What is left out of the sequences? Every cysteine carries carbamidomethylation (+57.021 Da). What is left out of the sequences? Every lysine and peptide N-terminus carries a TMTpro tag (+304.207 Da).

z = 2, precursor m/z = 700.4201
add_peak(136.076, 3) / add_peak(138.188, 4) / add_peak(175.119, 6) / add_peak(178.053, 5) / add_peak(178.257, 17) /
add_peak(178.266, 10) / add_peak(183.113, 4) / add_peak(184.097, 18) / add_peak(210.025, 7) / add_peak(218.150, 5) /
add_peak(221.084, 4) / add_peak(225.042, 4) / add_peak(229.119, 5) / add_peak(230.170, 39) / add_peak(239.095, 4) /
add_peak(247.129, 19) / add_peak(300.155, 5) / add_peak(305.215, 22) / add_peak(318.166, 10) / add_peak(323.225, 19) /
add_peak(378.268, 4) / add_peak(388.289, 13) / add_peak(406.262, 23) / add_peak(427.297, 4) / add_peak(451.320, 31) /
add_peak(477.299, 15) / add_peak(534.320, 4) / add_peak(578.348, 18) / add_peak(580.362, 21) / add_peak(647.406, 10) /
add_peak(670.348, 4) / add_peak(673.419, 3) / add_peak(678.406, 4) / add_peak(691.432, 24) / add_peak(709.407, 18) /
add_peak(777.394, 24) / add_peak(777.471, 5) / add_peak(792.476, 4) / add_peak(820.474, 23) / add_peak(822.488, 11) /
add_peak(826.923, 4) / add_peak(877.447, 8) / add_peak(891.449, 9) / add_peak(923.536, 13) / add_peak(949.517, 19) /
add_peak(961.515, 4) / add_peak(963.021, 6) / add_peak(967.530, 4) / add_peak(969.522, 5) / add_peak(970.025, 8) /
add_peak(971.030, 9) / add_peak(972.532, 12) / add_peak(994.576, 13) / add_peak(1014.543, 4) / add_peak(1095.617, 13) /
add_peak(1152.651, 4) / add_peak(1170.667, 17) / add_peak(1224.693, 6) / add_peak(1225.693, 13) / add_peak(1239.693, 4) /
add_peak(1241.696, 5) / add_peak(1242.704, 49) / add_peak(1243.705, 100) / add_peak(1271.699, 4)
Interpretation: TATLEEK, probability 99%
Modifications: only the fixed ones; Elemental formula: C49[13C]14H108N10[15N]4O20; Monoisotopic mass: 1398.8215 Da; Matched intensity: 33%; Backbone bonds with an ion: 6 of 6; Specificity: one end was not made by the enzyme; Residues whose order the peaks leave open: none
Assignments:
* 305.215 = intact tag
* 378.268 = a1
* 406.262 = b1
* 451.320 = y1
* 477.299 = b2
* 578.348 = b3
* 580.362 = y2
* 673.419 = b4-H2O
* 691.432 = b4
* 709.407 = y3
* 792.476 = a5
* 820.474 = b5
* 822.488 = y4
* 923.536 = y5
* 949.517 = b6
* 994.576 = y6

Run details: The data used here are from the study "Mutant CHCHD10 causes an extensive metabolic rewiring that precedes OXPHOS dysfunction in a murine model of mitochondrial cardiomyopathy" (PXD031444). Sample source (organism): Mus musculus. Sample details: material: heart. The proteins had been digested by trypsin. Spectra were recorded on Orbitrap Fusion Lumos using HCD fragmentation.